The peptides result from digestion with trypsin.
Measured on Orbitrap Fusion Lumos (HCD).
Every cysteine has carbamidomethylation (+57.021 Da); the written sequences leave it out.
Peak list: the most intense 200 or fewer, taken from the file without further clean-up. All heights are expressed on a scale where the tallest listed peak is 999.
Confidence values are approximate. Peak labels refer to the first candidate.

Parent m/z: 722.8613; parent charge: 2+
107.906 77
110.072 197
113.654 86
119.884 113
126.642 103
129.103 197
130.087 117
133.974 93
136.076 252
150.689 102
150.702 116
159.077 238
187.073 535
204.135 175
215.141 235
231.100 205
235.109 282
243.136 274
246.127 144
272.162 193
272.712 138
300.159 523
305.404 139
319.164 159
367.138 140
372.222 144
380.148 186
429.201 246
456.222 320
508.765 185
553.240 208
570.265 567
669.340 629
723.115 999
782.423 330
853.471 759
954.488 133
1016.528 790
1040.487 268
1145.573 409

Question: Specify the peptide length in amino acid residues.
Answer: The peptide has 13 residues.

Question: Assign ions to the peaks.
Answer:
y2: 204.135
y3: 319.164
y4: 456.222
y5: 570.265
y6: 669.340
y7: 782.423
y8: 853.471
y9: 1016.528
y9++: 508.765
y10: 1145.573
b2: 187.073
b3: 300.159
b4: 429.201
y1-H2O: 129.103
y1-NH3: 130.087
y5-NH3: 553.240
a2: 159.077
a3: 272.162
int LE-CO: 215.141
int YA: 235.109
int LE: 243.136
int NHN[Deamidated]: 367.138
immonium H: 110.072
immonium Y: 136.076

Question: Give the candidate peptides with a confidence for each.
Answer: DALEYAIVNHN[Deamidated]GK
Estimated confidence: confident
Not ruled out: none close

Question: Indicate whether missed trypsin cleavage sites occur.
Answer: There are none.

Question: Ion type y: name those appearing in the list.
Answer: y2, y3, y4, y5, y6, y7, y8, y9 and y10.